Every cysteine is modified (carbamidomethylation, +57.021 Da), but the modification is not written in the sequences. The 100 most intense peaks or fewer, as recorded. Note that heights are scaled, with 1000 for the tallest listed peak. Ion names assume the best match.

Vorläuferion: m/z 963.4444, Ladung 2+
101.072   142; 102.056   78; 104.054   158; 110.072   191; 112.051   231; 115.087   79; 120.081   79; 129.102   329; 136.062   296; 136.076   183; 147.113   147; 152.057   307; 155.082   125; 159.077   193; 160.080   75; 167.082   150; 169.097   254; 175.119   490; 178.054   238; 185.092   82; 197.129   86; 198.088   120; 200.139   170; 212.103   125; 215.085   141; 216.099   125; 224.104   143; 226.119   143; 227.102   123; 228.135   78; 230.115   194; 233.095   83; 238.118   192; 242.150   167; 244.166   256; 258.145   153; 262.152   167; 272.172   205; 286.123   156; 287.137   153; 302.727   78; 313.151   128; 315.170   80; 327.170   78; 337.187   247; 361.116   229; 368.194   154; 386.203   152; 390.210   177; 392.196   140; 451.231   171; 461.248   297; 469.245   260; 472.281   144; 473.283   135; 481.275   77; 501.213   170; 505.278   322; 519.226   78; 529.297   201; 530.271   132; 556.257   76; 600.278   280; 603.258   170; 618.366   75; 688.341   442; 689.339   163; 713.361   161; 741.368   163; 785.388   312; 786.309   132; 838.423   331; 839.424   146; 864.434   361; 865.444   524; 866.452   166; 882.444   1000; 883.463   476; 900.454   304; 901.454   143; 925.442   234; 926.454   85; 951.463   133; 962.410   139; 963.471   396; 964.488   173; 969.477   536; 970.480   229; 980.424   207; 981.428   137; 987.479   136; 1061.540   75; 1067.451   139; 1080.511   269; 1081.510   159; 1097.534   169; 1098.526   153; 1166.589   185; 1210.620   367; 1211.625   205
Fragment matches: 882.444 y10-H3PO4 | 969.477 y11-H3PO4 | 175.119 y1 | 688.341 y8-H3PO4 | 1210.620 y13-H3PO4 | 785.388 y9-H3PO4 | 461.248 y5 | 600.278 b7-H2O | 970.480 y11-H3PO4 13C | 980.424 y10 | 1211.625 y13-H3PO4 13C | 230.115 int(TAG) | 390.210 y4 | 501.213 b6-H2O | 1097.534 y12-H3PO4 | 262.152 y2 | 689.339 y8-H3PO4 13C | 713.361 b8-H2O | 104.054 immonium M | 286.123 b3-H2O | 258.145 int(TGV) | 1098.526 y12-H3PO4 13C | 287.137 int(AGTG) | 101.072 immonium Q | 215.085 b2-H2O | 1067.451 y11 | 981.428 y10 13C | 530.271 y6-H3PO4 | 786.309 y8 | 313.151 int(QSP) | 216.099 int(GTG) | 212.103 int(TAG-H2O) | 198.088 int(GTG-H2O) | 233.095 b2 | 315.170 int(GTGV) | 519.226 b6
Best hit: MTAGTGVLQSPPGTS(+79.97)AGASR
Assignment confidence: fairly confident, 95%
Other candidates: none close
Precursor error: +1.5 ppm
Intensity explained: 40%
Bonds covered: 9 of 19
Order not fixed by the main ion series: M1-T2, A3-G6, V7-Q9, G13-S15, G17-A18

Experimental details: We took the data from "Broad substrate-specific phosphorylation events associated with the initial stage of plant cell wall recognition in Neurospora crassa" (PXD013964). Sample source (organism): Neurospora crassa. Experimental condition: strain: FGSC 2489; genotype: wild type; medium: Vogel's salts, pre-grown on 2% sucrose; treatment: no carbon; time: 1 hour; extract: IMAC phosphopeptide enrichment. MS used: Q Exactive.